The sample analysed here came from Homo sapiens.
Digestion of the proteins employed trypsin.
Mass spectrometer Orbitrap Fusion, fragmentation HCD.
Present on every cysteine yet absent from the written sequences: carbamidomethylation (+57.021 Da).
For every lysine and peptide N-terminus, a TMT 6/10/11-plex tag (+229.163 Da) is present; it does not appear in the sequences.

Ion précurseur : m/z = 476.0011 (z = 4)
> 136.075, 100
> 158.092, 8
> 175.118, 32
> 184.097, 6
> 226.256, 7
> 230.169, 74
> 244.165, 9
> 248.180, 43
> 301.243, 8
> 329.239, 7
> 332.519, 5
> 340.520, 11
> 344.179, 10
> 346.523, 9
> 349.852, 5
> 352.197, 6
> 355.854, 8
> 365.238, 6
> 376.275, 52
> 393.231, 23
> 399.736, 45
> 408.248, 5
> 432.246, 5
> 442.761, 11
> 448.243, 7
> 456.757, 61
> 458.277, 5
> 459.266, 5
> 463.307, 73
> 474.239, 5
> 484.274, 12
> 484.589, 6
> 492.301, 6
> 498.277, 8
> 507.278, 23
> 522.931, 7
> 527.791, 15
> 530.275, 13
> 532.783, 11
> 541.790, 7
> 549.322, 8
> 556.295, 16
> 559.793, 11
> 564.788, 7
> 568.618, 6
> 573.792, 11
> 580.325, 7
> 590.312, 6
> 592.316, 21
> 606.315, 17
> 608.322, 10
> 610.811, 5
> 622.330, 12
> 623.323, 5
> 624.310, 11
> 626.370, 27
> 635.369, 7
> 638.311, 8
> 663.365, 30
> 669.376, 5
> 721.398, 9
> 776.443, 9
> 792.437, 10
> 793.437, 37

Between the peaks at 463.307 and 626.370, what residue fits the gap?
The spacing comes out at 163.063. That corresponds to tyrosine (Y), residue mass 163.063.

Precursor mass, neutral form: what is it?
Evaluating 4 × (m/z − 1.00728) gives 1899.975 Da.

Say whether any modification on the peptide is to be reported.
Yes, modified as follows: oxidation on M7.

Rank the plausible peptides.
SIRPDNM[Oxidation]SEYSK (confident, 99%)

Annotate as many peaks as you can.
376.275 y1 | 463.307 y2 | 626.370 y3 | 399.736 b5^2 | 456.757 b6^2 | 530.275 b7^2 | 573.792 b8^2 | 638.311 b9^2 | 448.243 b6-NH3^2 | 564.788 b8-H2O^2 | 136.075 immonium Y | 230.169 intact tag

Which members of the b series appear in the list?
b5, b6, b7, b8 and b9.

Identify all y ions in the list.
y1, y2 and y3.

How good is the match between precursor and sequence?
theoretical_mz=476.0014; error=-0.7 ppm.

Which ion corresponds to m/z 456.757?
The peak at m/z 456.757 is assigned to b6^2, which represents the first 6 residues (SIRPDN), charge 2+.